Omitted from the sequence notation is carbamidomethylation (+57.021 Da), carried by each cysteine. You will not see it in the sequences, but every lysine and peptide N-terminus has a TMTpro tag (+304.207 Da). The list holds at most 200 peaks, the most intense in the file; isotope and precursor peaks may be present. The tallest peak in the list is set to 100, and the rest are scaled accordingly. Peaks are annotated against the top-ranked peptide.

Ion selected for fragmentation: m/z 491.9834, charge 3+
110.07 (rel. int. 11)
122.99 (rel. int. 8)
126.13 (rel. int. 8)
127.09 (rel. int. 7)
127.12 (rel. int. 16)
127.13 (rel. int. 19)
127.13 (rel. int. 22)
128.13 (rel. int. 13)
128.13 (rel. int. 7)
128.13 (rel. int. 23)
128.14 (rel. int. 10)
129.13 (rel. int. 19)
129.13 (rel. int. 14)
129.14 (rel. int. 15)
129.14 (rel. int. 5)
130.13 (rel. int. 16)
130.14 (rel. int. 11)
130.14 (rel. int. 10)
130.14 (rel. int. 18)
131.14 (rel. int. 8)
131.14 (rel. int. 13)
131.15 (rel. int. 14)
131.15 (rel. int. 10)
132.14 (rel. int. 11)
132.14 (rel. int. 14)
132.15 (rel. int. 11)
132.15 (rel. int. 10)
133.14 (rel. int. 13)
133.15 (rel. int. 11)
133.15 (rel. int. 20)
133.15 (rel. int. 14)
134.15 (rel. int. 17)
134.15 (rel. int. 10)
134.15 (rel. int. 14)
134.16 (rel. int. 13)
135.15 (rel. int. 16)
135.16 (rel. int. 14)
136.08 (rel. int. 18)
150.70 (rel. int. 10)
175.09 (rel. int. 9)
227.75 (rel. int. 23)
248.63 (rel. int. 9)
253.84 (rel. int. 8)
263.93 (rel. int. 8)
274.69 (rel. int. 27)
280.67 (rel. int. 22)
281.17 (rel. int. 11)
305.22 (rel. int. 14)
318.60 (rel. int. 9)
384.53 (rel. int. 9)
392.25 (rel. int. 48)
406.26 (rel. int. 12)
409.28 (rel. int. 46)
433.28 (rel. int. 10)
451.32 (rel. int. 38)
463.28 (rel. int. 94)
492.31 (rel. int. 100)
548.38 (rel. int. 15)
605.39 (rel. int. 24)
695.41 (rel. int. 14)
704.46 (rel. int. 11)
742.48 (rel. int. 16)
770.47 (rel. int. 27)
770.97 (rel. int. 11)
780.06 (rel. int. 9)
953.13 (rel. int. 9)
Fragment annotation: y(1) 451.32, y(2) 548.38, y(2) 2+ 274.69, y(3) 605.39, y(4) 704.46, y(5) 2+ 409.28, b(1) 406.26, b(2) 463.28, b(5) 770.47, a(5) 742.48, whole tag 305.22, tag reporter 126.13, tag reporter 127.12, tag reporter 127.13, tag reporter 127.13, tag reporter 128.13, tag reporter 128.13, tag reporter 128.13, tag reporter 128.14, tag reporter 129.13, tag reporter 129.13, tag reporter 129.14, tag reporter 129.14, tag reporter 130.13, tag reporter 130.14, tag reporter 130.14, tag reporter 130.14, tag reporter 131.14, tag reporter 131.14, tag reporter 131.15, tag reporter 131.15, tag reporter 132.14, tag reporter 132.14, tag reporter 132.15, tag reporter 132.15, tag reporter 133.14, tag reporter 133.15, tag reporter 133.15, tag reporter 133.15, tag reporter 134.15, tag reporter 134.15, tag reporter 134.15, tag reporter 134.16, tag reporter 135.15, tag reporter 135.16
Best candidate: TGPPLVGPK, firm, 99%
Precursor error: +4.9 ppm
Intensity explained: 68%
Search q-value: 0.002
From protein: Ribosomal RNA-processing protein 8 (RRP8, O43159)
Observed mass: 1472.928 Da
Residues whose order the peaks leave open: none

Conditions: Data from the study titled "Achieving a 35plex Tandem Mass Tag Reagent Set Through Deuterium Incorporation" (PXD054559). Species: Homo sapiens. The sample: material: cells. Digestion: trypsin. Fragmentation technique: HCD.